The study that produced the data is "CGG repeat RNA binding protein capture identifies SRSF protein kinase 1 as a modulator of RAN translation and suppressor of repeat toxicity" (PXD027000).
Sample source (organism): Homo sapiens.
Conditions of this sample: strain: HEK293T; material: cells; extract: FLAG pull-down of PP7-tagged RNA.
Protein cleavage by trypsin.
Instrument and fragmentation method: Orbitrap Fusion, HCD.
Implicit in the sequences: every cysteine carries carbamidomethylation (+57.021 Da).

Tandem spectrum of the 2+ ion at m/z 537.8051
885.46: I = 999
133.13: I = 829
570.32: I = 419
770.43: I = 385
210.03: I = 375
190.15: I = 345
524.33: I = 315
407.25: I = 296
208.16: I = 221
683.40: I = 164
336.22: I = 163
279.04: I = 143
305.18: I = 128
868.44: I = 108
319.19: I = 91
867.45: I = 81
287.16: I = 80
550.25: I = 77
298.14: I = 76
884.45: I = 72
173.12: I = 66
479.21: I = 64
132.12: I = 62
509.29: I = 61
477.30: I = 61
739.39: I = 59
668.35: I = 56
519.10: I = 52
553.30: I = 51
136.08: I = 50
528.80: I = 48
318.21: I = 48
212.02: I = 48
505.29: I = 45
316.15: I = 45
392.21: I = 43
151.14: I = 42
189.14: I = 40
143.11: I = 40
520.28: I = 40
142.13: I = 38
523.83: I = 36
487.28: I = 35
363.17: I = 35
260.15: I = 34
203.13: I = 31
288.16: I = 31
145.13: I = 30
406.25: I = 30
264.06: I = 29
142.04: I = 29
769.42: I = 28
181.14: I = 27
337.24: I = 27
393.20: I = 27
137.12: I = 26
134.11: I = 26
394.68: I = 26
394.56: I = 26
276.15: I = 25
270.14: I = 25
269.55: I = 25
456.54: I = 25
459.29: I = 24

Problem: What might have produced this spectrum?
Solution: GK[Label:2H(4)]DSLYAQGK[Label:2H(4)]
How sure: very high, 99%
Other contenders: none in contention

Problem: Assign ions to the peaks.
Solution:
* 885.46 = y8
* 133.13 = y1-H2O
* 570.32 = y5
* 770.43 = y7
* 190.15 = b2
* 407.25 = y4
* 208.16 = y2
* 683.40 = y6
* 336.22 = y3
* 305.18 = b3
* 319.19 = y3-NH3
* 867.45 = b8
* 287.16 = b3-H2O
* 298.14 = DSL-H2O internal
* 173.12 = b2-NH3
* 479.21 = DSLY internal
* 509.29 = y9^2
* 477.30 = a5
* 739.39 = b7
* 668.35 = b6
* 136.08 = imm Y
* 528.80 = parent-H2O^2
* 318.21 = y3-H2O
* 505.29 = b5
* 316.15 = DSL internal
* 392.21 = b4
* 151.14 = y1
* 487.28 = b5-H2O
* 363.17 = YAQ internal
* 134.11 = y1-NH3